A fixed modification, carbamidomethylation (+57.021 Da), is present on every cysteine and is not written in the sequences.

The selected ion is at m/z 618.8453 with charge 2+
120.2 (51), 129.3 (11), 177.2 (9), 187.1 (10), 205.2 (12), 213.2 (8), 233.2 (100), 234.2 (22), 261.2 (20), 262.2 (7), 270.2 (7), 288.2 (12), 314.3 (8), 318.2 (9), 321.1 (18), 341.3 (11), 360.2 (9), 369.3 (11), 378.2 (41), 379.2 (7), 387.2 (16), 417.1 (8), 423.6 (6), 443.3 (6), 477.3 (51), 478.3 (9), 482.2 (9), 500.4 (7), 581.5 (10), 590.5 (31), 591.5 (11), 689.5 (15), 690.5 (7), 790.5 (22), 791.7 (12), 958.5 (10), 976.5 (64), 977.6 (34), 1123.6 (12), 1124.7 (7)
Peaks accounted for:
234.2,y2
590.5,y6
689.5,y7
790.5,y8
976.5,y10
1123.6,y11
261.2,b2
318.2,b3
958.5,y10-H2O
233.2,a2
120.2,immonium F
591.5,y6 isotope
690.5,y7 isotope
791.7,y8 isotope
977.6,y10 isotope
1124.7,y11 isotope
Peptide call: LFGETVVVASSK
P(correct): 0.99
Modified residues: none
Precursor error: -0.1 ppm
Intensity explained: 59%
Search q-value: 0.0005
Neutral mass: 1235.676 Da
Stretches of unproven order: V7-S10, S11-K12

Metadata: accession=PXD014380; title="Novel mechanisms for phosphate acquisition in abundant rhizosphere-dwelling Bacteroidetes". Source organism: Flavobacterium sp. 316. The study asks how rhizosphere Flavobacterium acquire phosphorus. The model strain Flavobacterium johnsoniae DSM2064 was grown in triplicate cultures in minimal medium with replete or deplete phosphate, and proteins were analysed by label-free shotgun proteomics. The sample: strain: DSM2064 (UW101); treatment: phosphate replete; dose: 1.4 mM KH2PO4; medium: Minimal A medium with glucose. Proteins were proteolysed with trypsin. Acquired on Orbitrap Fusion ETD. MS2 resolution: low (0.5 m/z tolerance).